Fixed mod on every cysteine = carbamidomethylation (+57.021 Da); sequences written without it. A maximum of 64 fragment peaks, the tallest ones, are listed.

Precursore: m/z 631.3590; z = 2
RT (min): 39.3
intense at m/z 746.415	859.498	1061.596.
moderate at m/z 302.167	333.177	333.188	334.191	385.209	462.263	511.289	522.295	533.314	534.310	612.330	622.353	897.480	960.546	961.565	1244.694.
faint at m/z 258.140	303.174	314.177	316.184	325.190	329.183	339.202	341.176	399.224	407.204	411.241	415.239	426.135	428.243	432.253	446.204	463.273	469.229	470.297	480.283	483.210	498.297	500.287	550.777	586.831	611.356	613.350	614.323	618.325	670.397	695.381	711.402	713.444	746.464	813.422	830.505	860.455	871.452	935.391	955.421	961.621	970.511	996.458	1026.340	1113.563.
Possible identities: {"TVTTLNVTVWK": "very strong, 99%"}
Calculated monoisotopic mass: 1260.7078 Da; Share of listed intensity explained: 61%; Cleavages seen: 7 of 10; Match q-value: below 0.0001; From protein: Large ribosomal subunit protein uL3 (rplC, Q9A8V3); Taxon: Caulobacter vibrioides; Residues the ladder does not order: T1-V2, N6-V7, W10-K11
Fragment annotation:
y2+	333.188
y3+	432.253
y4+	533.314
y6+	746.415
y7+	859.498
y8+	960.546
y9+	1061.596
b3+	302.167
y3-NH3+	415.239
y9-H2O++	522.295
b4-H2O+	385.209
b5-H2O+	498.297
b6-H2O+	612.330
b7-H2O+	711.402
b8-NH3+	813.422
parent-H2O++	622.353
internal TTL	316.184

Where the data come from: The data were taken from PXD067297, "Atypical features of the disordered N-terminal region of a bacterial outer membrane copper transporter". The biological material was derived from Caulobacter vibrioides NA1000. Sample details: strain: NA1000; medium: PYE. Proteins were subjected to digestion with trypsin. Tandem mass spectra were obtained on timsTOF Pro.